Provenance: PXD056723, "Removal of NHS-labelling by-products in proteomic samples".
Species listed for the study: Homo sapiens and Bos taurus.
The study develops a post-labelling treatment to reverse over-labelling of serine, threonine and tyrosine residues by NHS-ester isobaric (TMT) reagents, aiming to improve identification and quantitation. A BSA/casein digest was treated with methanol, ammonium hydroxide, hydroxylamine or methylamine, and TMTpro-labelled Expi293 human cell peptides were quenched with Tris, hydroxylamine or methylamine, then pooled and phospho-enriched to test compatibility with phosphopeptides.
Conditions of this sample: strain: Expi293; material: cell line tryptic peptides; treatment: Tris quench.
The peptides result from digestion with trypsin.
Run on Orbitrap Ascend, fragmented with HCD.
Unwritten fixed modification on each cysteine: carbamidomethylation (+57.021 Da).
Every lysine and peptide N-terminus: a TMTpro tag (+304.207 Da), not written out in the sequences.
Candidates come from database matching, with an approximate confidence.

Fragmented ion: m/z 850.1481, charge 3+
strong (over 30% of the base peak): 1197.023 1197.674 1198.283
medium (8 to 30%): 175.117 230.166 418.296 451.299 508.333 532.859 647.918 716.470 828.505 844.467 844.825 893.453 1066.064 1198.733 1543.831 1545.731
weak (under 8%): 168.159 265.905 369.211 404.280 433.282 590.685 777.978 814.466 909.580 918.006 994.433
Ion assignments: 175.117 is y1 +R, 893.453 is y7, 1066.064 is y15++, 418.296 is b1 +I, 532.859 is b4++ +TLK, 647.918 is b6++ +ET, 777.978 is b8++ +FL, 828.505 is b9++ +T, 844.467 is prec-NH3+++
Sequences that fit:
1. ITLKETFLTSPEELYR, 90%
Calculated monoisotopic mass: 2547.4445 Da | Error: -8.7 ppm | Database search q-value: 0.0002 | Order not shown by the fragments: T2-K4, E5-T6, F7-L8, S10-Y15